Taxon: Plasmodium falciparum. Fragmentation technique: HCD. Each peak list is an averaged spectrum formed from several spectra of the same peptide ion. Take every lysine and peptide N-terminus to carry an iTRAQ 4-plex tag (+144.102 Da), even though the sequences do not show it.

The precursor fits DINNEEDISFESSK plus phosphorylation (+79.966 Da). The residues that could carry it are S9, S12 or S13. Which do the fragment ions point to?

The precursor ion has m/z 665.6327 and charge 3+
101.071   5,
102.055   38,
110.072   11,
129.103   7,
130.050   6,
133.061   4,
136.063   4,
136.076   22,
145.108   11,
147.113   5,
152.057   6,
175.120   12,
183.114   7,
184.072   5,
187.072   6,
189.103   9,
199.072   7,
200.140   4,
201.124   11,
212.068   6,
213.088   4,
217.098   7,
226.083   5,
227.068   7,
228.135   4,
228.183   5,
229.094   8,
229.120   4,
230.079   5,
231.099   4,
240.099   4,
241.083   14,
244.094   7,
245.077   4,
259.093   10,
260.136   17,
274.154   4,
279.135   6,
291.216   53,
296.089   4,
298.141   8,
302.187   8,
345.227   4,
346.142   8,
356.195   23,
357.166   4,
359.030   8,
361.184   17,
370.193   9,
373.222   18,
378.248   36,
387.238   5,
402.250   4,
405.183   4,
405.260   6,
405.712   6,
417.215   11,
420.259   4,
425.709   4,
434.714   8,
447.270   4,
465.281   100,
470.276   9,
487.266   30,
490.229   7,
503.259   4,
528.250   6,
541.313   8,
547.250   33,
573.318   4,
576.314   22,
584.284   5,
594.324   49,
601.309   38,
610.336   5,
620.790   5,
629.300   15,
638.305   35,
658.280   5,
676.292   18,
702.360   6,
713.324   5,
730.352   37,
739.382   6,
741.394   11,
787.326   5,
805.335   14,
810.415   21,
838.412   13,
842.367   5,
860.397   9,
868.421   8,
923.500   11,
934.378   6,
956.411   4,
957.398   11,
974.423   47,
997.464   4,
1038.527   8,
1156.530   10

S9 bears the modification, and the peptide is DINNEEDIS[Phospho]FESSK. When tested against y3 at 465.281, y4 at 594.324 and y5 at 741.394, the placement at S9 holds and the placement at S12 does not. Ion evidence (y2 at 378.248, y3 at 465.281 and y4 at 594.324) fits S9, not S13.

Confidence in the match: 0.99
Marked peaks: {"102.055": "imm(E)", "145.108": "whole tag", "200.140": "internal-IN-CO", "201.124": "internal-DI-CO", "226.083": "internal-NE-H2O", "227.068": "internal-ED-H2O", "228.135": "internal-IN", "229.094": "internal-NN", "229.120": "internal-DI", "231.099": "internal-EE-CO", "241.083": "internal-EE-H2O", "244.094": "internal-NE", "245.077": "internal-ED", "259.093": "internal-EE", "260.136": "b1", "291.216": "y1", "345.227": "a2", "373.222": "b2", "378.248": "y2", "405.712": "y6-H3PO4++", "447.270": "y3-H2O", "465.281": "y3", "487.266": "b3", "573.318": "a4", "576.314": "y4-H2O", "584.284": "b4-NH3", "594.324": "y4", "601.309": "b4", "702.360": "a5", "713.324": "b5-NH3", "730.352": "b5", "741.394": "y5", "810.415": "y6-H3PO4", "842.367": "b6-NH3", "923.500": "y7-H3PO4", "956.411": "b7-H2O", "957.398": "b7-NH3", "974.423": "b7", "1038.527": "y8-H3PO4", "1156.530": "b9-H3PO4"}